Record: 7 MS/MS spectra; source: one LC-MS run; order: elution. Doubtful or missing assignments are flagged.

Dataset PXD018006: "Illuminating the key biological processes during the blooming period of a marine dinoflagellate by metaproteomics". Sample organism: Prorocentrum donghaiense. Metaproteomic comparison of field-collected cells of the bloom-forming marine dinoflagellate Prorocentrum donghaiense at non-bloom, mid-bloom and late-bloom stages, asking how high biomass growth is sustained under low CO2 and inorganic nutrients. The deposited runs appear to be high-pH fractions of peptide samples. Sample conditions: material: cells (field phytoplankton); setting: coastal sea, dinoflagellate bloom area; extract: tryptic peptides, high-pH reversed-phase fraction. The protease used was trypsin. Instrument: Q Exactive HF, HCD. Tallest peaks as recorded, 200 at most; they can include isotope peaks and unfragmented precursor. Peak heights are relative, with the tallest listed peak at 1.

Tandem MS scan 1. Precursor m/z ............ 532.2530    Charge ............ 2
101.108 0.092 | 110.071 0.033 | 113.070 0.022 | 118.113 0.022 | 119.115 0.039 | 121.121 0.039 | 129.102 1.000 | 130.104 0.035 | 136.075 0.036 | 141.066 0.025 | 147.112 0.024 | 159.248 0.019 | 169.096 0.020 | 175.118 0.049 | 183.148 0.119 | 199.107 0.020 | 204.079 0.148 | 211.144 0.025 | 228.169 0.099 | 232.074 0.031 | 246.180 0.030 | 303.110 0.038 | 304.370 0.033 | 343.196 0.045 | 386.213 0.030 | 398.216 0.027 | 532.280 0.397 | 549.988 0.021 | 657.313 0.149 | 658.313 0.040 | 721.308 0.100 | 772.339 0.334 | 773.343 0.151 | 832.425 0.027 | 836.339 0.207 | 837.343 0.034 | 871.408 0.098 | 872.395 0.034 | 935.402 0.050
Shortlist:
  KVN[Deamidated]GMM[Oxidation]GPGR | 55%
  KVN[Deamidated]GM[Oxidation]MGPGR | 40%
The peaks do not settle the modification site.
Labelled peaks for the first candidate: 772.339 is y8-CH4SO, 836.339 is y8, 773.343 is y8-CH4SO 13C, 657.313 is y7-CH4SO, 721.308 is y7, 228.169 is b2, 871.408 is y9-CH4SO, 101.108 is a1, 935.402 is y9, 175.118 is y1, 343.196 is b3, 658.313 is y7-CH4SO 13C, 837.343 is y8 13C, 386.213 is y4, 211.144 is b2-NH3

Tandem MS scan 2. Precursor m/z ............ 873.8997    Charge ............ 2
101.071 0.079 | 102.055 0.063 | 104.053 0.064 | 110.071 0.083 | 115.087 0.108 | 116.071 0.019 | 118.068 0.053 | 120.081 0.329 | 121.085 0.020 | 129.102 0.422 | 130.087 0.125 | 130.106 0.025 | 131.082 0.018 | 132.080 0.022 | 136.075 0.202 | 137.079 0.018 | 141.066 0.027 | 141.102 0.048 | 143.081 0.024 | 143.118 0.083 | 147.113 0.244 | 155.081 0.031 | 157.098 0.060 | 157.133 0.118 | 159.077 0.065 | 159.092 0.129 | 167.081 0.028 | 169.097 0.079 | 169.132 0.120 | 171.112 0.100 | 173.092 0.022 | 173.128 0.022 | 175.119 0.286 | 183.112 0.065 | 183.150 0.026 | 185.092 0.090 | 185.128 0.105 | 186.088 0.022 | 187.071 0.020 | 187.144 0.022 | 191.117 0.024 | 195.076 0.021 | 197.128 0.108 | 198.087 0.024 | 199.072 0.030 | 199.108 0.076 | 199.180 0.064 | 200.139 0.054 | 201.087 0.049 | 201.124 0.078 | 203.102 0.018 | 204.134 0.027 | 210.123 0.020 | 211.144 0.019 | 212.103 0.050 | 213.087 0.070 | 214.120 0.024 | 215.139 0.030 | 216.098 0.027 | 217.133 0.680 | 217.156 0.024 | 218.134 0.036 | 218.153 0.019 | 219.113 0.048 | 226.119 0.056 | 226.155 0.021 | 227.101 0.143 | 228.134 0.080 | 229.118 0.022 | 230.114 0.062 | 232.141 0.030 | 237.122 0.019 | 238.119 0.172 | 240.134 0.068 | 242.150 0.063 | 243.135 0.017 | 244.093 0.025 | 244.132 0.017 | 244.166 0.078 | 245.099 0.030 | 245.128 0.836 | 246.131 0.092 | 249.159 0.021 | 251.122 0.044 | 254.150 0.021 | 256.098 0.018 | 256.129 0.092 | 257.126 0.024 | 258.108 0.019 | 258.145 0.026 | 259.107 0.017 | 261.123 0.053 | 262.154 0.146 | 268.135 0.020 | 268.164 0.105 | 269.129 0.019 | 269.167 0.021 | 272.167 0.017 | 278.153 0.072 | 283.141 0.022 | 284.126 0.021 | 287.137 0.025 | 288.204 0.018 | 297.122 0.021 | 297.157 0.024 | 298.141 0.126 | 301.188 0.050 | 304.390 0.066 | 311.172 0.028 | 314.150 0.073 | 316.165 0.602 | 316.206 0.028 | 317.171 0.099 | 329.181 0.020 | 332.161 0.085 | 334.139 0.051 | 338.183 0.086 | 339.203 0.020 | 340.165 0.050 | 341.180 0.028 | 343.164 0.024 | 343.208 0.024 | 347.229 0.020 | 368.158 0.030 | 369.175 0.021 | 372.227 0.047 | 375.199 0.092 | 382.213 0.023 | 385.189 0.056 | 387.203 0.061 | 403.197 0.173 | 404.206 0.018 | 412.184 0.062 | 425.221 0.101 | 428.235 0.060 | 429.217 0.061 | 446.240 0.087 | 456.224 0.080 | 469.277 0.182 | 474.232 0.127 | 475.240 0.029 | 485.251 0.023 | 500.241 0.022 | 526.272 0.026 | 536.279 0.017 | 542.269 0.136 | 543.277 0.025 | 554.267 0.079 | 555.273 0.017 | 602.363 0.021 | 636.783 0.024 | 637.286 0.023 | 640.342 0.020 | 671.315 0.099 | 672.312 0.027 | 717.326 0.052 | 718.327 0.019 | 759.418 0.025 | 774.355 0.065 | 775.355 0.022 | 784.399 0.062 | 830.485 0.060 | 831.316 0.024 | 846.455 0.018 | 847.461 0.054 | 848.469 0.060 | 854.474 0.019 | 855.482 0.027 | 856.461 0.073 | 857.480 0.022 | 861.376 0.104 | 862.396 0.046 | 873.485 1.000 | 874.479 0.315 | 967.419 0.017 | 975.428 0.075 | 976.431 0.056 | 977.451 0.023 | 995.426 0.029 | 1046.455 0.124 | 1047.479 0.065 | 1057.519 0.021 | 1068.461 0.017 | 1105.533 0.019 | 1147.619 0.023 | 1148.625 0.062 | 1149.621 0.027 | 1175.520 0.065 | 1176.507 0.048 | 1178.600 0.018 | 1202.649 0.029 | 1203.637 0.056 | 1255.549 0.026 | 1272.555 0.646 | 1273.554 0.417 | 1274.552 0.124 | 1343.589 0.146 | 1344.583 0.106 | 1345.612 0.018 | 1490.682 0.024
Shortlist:
  ASPFAPEANSGYEFMK selected as M+1 | 99%
Chemical formula: C79H112N18O25S
Bond coverage: 13 of 15
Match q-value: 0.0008
Order taken from the database: A1-S2, P6-E7
Labelled peaks: 1272.555 is y11, 316.165 is internal PFA, 129.102 is y1-H2O, 1273.554 is y11 13C, 120.081 is imm F, 147.113 is y1, 136.075 is imm Y, 403.197 is b4, 238.119 is b3-H2O, 1343.589 is y12, 474.232 is b5, 298.141 is internal APE, 130.087 is y1-NH3, 1274.552 is y11 13C2, 1046.455 is y9, 1344.583 is y12 13C, 861.376 is y7, 425.221 is y3, 317.171 is internal PFA 13C, 256.129 is b3, 446.240 is a5, 332.161 is internal SPF, 228.134 is a3, 456.224 is b5-H2O, 554.267 is y4, 975.428 is y8, 314.150 is internal SPF-H2O, 278.153 is y2, 159.077 is b2, 774.355 is y6, 104.053 is imm M, 102.055 is imm E, 412.184 is internal PEAN, 385.189 is b4-H2O, 976.431 is y8 13C, 261.123 is y2-NH3, 717.326 is y5, 141.066 is b2-H2O, 130.106 is y1-H2O 13C, 636.783 is y11++, 637.286 is y11++ 13C, 775.355 is y6 13C, 369.175 is internal APEA, 121.085 is imm F 13C, 718.327 is y5 13C, 137.079 is imm Y 13C, 131.082 is a2, 555.273 is y4 13C

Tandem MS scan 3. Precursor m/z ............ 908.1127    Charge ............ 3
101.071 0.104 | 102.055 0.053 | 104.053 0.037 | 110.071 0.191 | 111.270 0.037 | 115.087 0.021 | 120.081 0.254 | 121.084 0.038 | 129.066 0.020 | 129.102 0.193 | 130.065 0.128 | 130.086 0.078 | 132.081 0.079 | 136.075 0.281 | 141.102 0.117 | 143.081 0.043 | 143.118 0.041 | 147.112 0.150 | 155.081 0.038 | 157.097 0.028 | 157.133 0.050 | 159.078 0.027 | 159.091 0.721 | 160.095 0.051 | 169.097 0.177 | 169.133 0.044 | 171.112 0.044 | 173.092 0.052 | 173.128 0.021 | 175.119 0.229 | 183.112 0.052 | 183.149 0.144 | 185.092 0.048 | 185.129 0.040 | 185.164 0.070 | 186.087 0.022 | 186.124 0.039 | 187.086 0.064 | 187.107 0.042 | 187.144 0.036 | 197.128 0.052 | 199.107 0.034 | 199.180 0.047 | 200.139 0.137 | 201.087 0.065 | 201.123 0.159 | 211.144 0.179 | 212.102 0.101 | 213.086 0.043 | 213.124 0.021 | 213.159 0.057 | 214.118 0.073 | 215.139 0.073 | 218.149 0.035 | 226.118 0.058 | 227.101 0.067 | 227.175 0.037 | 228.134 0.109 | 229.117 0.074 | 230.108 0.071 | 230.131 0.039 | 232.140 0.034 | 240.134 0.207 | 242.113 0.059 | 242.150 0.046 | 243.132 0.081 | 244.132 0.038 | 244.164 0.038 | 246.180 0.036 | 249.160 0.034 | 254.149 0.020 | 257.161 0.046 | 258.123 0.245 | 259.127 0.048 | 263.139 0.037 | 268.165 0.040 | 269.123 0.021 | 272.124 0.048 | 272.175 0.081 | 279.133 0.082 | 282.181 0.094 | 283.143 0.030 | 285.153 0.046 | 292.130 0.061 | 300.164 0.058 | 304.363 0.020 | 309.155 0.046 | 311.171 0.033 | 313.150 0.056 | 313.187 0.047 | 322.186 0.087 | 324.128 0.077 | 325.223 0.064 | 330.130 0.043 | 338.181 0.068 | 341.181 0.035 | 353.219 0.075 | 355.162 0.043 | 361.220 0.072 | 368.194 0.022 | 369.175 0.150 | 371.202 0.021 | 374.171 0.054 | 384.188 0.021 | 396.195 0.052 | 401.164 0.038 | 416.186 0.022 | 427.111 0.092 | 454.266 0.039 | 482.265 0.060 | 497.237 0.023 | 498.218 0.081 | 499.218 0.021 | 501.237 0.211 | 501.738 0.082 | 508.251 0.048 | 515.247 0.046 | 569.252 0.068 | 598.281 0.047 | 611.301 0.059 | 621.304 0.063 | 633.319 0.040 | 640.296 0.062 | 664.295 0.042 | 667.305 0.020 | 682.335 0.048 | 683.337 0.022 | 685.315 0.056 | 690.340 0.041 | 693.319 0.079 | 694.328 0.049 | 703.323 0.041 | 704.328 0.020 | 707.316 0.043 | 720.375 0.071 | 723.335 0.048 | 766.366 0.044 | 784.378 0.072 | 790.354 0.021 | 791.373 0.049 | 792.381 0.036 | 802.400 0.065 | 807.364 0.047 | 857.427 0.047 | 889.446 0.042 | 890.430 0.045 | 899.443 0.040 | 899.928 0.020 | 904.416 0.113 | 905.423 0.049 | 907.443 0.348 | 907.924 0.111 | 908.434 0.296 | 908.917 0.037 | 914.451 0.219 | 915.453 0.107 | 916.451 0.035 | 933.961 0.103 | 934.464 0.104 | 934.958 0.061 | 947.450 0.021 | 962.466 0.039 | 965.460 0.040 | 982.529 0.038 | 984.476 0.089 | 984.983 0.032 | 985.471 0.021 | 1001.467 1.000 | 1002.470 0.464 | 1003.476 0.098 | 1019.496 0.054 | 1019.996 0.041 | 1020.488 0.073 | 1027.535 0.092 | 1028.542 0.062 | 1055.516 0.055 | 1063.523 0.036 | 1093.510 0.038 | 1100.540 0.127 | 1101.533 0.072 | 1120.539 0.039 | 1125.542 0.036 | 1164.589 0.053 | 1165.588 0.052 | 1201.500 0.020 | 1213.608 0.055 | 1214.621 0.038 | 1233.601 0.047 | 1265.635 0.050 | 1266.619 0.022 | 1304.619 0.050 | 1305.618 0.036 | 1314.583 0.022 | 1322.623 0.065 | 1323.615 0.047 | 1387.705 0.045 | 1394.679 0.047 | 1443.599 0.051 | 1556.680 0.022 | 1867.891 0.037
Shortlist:
  LPAAEEAATPEFVETHLGHVMESVR selected as M+2 | 99%
Chemical formula: C119H186N32O39S
Bond coverage: 18 of 24
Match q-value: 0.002
Order taken from the database: L1-P2, P10-V13, M21-E22, S23-V24
Labelled peaks: 907.443 is p+++, 120.081 is imm F, 175.119 is y1, 914.451 is y8, 240.134 is internal PAA, 110.071 is imm H, 211.144 is b2, 369.175 is internal PAAE, 183.149 is a2, 915.453 is y8 13C, 934.464 is y16++ 13C, 933.961 is y16++, 282.181 is b3, 1027.535 is y9, 984.476 is y17++, 498.218 is internal PAAEE, 353.219 is b4, 361.220 is y3, 720.375 is y6, 569.252 is internal PAAEEA, 325.223 is a4, 621.304 is y5, 1028.542 is y9 13C, 934.958 is y16++ 13C2, 482.265 is b5, 611.301 is b6, 1055.516 is y19++, 374.171 is internal PEF, 102.055 is imm E, 1164.589 is y10, 1165.588 is y10 13C, 1265.635 is y11, 272.124 is internal AAE, 682.335 is b7, 1394.679 is y12, 857.427 is y7, 257.161 is y2-NH3, 330.130 is internal AEE, 633.319 is y11++, 454.266 is a5, 121.084 is imm F 13C, 401.164 is internal AAEE, 104.053 is imm M, 341.181 is internal AATP, 916.451 is y8 13C2, 984.983 is y17++ 13C, 683.337 is b7 13C, 499.218 is internal PAAEE 13C

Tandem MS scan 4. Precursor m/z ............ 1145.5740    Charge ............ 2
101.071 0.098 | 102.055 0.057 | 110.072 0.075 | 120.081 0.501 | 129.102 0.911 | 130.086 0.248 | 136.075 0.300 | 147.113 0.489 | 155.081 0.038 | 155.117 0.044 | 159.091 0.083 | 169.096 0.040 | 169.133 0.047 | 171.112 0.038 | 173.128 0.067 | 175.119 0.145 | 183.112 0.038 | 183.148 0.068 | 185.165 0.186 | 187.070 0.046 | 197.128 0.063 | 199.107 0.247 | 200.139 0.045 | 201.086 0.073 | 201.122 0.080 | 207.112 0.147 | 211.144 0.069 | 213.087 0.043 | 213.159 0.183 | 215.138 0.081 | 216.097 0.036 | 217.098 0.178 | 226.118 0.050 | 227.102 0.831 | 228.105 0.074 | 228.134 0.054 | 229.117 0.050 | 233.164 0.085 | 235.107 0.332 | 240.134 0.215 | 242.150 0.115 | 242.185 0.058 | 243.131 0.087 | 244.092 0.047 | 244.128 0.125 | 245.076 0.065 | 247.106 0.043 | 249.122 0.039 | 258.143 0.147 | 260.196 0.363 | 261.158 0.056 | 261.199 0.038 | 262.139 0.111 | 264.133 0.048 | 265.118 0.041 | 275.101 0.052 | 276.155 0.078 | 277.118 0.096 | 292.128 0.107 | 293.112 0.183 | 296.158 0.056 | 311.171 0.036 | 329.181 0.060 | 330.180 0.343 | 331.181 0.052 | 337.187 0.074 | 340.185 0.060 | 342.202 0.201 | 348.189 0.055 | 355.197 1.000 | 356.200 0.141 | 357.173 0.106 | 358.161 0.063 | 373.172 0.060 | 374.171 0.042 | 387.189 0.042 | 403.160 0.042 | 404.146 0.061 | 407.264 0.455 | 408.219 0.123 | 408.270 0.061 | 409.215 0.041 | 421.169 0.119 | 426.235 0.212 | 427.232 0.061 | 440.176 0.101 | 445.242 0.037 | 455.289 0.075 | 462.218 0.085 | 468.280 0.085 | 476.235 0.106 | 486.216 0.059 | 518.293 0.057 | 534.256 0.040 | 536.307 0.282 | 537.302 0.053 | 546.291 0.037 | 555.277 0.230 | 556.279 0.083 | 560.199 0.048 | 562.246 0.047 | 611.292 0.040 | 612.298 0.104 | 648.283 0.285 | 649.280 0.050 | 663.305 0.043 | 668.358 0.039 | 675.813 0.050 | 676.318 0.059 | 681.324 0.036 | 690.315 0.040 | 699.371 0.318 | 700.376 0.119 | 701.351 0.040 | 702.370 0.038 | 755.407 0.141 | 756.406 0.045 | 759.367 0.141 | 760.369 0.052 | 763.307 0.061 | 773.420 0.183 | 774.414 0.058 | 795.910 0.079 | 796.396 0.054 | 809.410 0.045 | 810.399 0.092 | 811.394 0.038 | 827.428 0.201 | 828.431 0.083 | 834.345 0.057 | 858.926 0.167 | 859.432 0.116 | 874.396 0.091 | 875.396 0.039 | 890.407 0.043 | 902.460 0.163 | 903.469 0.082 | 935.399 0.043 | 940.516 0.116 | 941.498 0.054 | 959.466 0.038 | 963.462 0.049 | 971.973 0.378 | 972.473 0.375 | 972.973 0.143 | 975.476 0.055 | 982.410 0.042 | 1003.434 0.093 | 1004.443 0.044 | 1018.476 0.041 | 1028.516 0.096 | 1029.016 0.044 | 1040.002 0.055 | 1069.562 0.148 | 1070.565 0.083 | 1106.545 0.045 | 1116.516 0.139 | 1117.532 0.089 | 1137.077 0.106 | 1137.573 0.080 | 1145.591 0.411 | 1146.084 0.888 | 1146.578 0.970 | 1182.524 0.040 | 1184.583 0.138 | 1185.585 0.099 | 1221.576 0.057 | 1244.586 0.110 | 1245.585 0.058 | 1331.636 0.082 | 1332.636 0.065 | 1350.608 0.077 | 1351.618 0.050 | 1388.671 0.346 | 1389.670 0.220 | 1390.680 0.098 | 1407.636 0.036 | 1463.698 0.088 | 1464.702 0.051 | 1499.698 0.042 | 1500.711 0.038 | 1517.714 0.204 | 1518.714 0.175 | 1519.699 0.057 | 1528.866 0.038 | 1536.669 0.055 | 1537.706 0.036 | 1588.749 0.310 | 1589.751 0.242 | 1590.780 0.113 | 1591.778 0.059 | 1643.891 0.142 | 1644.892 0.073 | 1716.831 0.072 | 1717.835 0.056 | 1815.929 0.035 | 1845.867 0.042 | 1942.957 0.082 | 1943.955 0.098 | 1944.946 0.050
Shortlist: unassigned

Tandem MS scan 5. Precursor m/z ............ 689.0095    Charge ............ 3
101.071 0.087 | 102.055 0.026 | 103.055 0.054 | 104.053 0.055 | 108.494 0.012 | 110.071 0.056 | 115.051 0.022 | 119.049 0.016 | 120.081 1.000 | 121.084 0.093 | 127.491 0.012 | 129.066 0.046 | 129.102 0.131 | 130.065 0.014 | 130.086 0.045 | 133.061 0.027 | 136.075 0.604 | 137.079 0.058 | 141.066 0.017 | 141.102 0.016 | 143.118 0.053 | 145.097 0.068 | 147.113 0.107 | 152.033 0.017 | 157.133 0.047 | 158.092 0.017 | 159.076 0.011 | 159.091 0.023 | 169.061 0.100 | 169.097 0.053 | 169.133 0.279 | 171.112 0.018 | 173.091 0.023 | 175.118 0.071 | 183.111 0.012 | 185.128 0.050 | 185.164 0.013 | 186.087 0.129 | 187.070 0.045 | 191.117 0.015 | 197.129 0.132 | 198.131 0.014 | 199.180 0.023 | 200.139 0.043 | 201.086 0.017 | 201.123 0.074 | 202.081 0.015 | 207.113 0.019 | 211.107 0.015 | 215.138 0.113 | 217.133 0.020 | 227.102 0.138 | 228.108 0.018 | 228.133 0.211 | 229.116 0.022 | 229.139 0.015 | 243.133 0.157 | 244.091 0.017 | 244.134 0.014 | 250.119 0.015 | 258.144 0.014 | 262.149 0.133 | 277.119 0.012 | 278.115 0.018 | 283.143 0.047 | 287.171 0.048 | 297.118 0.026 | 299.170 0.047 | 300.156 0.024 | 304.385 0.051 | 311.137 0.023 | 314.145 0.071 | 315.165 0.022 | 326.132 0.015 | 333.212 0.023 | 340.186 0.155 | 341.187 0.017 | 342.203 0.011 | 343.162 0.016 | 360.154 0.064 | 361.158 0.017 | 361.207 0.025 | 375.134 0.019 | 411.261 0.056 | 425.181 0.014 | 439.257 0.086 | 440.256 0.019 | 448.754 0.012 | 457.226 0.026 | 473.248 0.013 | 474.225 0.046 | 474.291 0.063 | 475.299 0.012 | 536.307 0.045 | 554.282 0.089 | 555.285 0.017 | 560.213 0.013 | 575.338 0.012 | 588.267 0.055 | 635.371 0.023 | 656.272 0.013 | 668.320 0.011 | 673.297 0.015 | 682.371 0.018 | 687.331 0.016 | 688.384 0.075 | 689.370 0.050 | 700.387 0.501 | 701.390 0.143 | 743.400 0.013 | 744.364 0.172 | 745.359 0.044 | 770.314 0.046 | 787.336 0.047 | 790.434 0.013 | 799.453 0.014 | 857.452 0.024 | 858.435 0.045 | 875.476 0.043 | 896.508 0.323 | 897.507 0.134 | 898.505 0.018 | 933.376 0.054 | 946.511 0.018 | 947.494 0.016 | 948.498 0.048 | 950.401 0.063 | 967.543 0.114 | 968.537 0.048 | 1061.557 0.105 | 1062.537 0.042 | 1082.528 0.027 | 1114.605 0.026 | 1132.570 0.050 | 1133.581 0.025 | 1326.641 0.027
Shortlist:
  GQQMDLNYFAPVPELVDK selected as M+1 | 99%
Chemical formula: C93H142N22O29S
Bond coverage: 13 of 17
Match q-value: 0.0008
Order taken from the database: G1-Q2, M4-D5, P13-E14, V16-D17
Labelled peaks: 120.081 is imm F, 136.075 is imm Y, 700.387 is y6, 896.508 is y8, 169.133 is internal PV-CO, 228.133 is internal LN, 243.133 is internal EL, 340.186 is internal PEL, 701.390 is y6 13C, 227.102 is internal PE, 897.507 is y8 13C, 197.129 is internal PV, 129.102 is y1-H2O, 186.087 is b2, 967.543 is y9, 215.138 is internal EL-CO, 147.113 is y1, 169.061 is b2-NH3, 121.084 is imm F 13C, 554.282 is internal PELVD, 101.071 is imm Q, 439.257 is internal VPEL, 201.123 is internal DL-CO, 314.145 is b3, 474.291 is y4, 950.401 is b8, 137.079 is imm Y 13C, 104.053 is imm M, 933.376 is b8-NH3, 169.097 is internal AP, 787.336 is b7, 283.143 is internal YF-CO, 770.314 is b7-NH3, 130.086 is y1-NH3, 536.307 is internal PVPEL, 200.139 is internal LN-CO, 457.226 is internal ELVD, 102.055 is imm E, 1114.605 is y10, 297.118 is b3-NH3, 361.207 is y3, 635.371 is internal PVPELV, 311.137 is internal YF, 229.116 is internal DL, 440.256 is internal VPEL 13C, 375.134 is internal QMD, 682.371 is y6-H2O, 898.505 is y8 13C2, 278.115 is internal NY, 158.092 is a2, 341.187 is internal PEL 13C, 555.285 is internal PELVD 13C, 343.162 is internal DLN, 141.102 is internal AP-CO, 229.139 is internal LN 13C, 673.297 is b6, 250.119 is internal NY-CO, 425.181 is internal NYF, 799.453 is y7, 244.134 is internal EL 13C, 198.131 is internal PV 13C, 656.272 is b6-NH3, 560.213 is b5, 448.754 is y8++, 475.299 is y4 13C, 342.203 is internal ELV

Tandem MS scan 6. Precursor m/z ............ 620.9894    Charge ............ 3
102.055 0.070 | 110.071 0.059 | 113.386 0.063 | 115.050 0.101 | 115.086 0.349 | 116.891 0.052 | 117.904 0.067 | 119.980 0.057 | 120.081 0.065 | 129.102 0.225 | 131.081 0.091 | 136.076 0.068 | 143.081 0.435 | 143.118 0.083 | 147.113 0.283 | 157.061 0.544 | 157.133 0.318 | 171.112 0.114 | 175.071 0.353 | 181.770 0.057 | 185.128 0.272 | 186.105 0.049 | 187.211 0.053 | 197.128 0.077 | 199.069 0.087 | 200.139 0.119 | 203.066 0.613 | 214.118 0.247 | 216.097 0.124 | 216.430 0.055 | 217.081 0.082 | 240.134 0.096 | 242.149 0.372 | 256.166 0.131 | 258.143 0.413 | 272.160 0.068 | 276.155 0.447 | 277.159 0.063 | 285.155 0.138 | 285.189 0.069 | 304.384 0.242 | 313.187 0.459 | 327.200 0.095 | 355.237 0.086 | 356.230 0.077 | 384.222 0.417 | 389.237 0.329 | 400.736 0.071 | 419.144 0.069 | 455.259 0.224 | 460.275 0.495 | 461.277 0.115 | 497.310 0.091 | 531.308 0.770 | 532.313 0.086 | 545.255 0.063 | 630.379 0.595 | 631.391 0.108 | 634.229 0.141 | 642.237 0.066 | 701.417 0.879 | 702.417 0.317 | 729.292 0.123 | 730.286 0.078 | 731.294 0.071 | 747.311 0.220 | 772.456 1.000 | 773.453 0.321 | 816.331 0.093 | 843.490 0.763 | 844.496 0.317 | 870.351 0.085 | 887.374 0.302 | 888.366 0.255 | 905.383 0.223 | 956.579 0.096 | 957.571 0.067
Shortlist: unidentified

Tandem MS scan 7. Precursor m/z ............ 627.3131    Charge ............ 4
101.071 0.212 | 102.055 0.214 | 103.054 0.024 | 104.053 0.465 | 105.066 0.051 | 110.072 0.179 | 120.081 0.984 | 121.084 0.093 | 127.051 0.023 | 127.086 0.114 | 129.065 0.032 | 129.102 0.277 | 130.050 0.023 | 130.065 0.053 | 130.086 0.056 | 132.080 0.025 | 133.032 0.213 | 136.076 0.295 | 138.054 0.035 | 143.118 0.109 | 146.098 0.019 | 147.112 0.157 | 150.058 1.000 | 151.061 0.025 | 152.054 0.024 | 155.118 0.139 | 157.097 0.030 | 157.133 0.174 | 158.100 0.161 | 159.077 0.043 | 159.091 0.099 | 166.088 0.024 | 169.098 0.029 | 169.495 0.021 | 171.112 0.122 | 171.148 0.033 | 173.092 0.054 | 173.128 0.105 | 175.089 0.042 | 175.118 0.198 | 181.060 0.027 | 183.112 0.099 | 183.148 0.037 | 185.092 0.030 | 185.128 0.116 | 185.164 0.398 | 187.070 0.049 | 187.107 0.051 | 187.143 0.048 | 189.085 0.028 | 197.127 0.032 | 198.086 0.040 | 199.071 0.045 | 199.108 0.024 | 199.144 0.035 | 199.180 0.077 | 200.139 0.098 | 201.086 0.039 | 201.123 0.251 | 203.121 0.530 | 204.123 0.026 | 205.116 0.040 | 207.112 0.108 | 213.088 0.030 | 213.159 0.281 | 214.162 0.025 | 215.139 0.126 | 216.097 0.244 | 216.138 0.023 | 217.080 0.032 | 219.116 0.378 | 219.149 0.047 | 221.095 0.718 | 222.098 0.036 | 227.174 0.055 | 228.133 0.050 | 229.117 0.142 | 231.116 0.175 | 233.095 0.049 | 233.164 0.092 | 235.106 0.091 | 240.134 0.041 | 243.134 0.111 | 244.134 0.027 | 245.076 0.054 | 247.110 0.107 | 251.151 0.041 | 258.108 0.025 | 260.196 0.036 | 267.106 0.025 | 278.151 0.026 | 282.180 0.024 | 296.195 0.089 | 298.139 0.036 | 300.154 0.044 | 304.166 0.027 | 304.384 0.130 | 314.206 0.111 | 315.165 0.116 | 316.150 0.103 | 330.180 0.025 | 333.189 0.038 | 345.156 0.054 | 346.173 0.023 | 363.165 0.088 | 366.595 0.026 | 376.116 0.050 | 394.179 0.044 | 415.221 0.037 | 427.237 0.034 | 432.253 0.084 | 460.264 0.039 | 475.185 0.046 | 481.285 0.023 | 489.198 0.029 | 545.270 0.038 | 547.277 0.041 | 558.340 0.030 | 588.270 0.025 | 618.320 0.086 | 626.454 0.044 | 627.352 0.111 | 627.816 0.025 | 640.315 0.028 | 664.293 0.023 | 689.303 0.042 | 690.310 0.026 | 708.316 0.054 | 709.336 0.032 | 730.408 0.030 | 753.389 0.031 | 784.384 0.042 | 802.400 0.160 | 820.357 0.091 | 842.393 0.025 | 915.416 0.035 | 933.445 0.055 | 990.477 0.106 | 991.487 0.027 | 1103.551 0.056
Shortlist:
  M[Oxidation]VFSQVVTDLEHLGSDLADKER selected as M+1 | 60%
  MVFSQVVTDLEH[Oxidation]LGSDLADKER selected as M+1 | 10%
The peaks do not settle the modification site.
Labelled peaks for the first candidate: 120.081 is imm F, 104.053 is imm M, 219.116 is a2, 102.055 is imm E, 101.071 is imm Q, 175.118 is y1, 110.072 is imm H, 315.165 is internal SQV, 247.110 is b2, 990.477 is y9, 316.150 is internal VTD, 183.112 is b2-CH4SO, 121.084 is imm F 13C, 363.165 is internal FSQ, 618.320 is y5, 432.253 is y3, 1103.551 is y10, 933.445 is y8, 345.156 is internal FSQ-H2O, 394.179 is b3, 300.154 is internal DLA, 547.277 is y4, 545.270 is b5-CH4SO, 415.221 is y3-NH3, 298.139 is internal VTD-H2O, 991.487 is y9 13C, 330.180 is b3-CH4SO